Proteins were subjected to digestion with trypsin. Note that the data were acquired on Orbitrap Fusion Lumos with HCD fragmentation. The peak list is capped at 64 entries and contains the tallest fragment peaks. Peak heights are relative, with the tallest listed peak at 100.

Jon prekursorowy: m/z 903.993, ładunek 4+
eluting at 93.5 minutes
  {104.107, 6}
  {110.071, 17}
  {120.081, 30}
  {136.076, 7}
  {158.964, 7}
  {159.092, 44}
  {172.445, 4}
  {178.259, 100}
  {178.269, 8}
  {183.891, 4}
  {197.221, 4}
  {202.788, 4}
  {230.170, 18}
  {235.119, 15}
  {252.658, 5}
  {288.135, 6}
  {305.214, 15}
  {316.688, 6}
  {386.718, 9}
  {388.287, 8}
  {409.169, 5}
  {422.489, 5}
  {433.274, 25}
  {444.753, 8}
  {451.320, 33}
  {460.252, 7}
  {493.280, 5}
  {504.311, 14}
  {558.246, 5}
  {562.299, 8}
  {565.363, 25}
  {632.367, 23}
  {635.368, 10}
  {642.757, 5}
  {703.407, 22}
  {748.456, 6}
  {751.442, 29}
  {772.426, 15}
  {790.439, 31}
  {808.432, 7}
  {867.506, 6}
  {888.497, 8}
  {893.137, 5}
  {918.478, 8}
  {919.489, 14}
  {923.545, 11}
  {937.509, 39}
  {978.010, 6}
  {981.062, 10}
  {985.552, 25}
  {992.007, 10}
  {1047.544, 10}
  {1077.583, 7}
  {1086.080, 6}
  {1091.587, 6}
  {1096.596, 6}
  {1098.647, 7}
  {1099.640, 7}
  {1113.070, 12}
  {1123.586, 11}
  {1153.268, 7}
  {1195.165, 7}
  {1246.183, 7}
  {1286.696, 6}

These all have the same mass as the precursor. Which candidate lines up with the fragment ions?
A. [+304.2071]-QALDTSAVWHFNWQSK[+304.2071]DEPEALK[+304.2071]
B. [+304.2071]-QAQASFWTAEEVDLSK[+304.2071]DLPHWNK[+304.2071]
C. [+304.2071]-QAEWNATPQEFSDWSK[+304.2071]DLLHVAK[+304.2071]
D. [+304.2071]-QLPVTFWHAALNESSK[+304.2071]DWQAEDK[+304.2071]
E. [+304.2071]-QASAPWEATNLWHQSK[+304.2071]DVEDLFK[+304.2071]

Selected: B, [+304.2071]-QAQASFWTAEEVDLSK[+304.2071]DLPHWNK[+304.2071].

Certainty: 0.99
Fragment matches:
  159.092 immonium W
  937.509 b6
  451.320 y1
  790.439 b5
  120.081 immonium F
  751.442 y3
  985.552 y5
  433.274 b1
  565.363 y2
  632.367 b3
  703.407 b4
  110.071 immonium H
  772.426 b5-H2O
  305.214 whole tag
  235.119 PH internal
  504.311 b2
  919.489 b6-H2O
  1123.586 b7
  923.545 y10^2+
  635.368 SK[+304.2071]D internal
  981.062 y11^2+
  444.753 y4^2+
  888.497 y4
  1098.647 y6
  1195.165 y15^2+
  748.456 DLSK[+304.2071] internal
  288.135 WT internal
  493.280 y5^2+